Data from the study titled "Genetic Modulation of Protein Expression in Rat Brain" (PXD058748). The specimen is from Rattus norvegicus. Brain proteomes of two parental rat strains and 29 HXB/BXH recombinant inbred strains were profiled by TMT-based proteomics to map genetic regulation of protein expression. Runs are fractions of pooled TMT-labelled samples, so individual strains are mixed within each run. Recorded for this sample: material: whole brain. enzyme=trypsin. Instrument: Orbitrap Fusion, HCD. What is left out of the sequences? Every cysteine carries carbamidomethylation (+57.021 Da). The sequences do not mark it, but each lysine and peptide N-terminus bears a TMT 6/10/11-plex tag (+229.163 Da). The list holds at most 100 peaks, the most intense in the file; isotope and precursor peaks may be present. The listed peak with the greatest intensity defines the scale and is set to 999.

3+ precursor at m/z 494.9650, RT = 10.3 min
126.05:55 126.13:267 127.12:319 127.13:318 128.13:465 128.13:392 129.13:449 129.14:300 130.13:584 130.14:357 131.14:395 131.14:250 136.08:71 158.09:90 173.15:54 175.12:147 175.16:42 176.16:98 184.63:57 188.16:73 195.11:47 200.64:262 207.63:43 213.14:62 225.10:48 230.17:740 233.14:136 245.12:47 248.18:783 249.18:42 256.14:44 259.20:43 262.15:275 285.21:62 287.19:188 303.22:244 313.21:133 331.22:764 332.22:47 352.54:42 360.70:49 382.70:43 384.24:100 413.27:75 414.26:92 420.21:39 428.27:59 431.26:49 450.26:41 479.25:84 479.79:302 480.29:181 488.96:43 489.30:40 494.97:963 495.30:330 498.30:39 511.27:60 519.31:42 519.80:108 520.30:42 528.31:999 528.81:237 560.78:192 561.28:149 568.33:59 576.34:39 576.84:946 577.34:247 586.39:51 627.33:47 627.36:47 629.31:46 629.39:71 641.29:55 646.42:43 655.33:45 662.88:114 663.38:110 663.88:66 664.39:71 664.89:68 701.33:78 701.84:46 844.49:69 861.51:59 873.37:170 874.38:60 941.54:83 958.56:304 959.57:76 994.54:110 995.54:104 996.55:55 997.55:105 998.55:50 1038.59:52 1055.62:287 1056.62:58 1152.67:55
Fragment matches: 175.12 = y1, 646.42 = y4, 861.51 = y6, 431.26 = y6++, 958.56 = y7, 479.79 = y7++, 1055.62 = y8, 528.31 = y8++, 352.54 = y8+++, 1152.67 = y9, 576.84 = y9++, 331.22 = b1, 428.27 = b2, 158.09 = y1-NH3, 629.39 = y4-NH3, 844.49 = y6-NH3, 941.54 = y7-NH3, 1038.59 = y8-NH3, 519.31 = y8-H2O++, 519.80 = y8-NH3++, 568.33 = y9-NH3++, 303.22 = a1, 488.96 = parent-H2O+++, 494.97 = parent+++, 195.11 = PP internal, 230.17 = tag ion, 126.13 = reporter, 127.12 = reporter, 127.13 = reporter, 128.13 = reporter, 128.13 = reporter, 129.13 = reporter, 129.14 = reporter, 130.13 = reporter, 130.14 = reporter, 131.14 = reporter, 131.14 = reporter, 332.22 = b1 isotope, 480.29 = y7++ isotope, 489.30 = parent-H2O+++ isotope, 495.30 = parent+++ isotope, 520.30 = y8-NH3++ isotope, 528.81 = y8++ isotope, 577.34 = y9++ isotope, 959.57 = y7 isotope, 1056.62 = y8 isotope
Leading candidate: TPPPSQGKGR (almost certain, 99%)
Modified residues: only the fixed ones
Theoretical neutral mass: 1481.8720 Da
Mass error: +0.8 ppm
Bonds covered: 6 of 9
Protein match: Myelin basic protein (Mbp, P02688)
Position in protein: 122-131
Species: Rattus norvegicus
Residues the ladder does not order: S5-Q6, G7-G9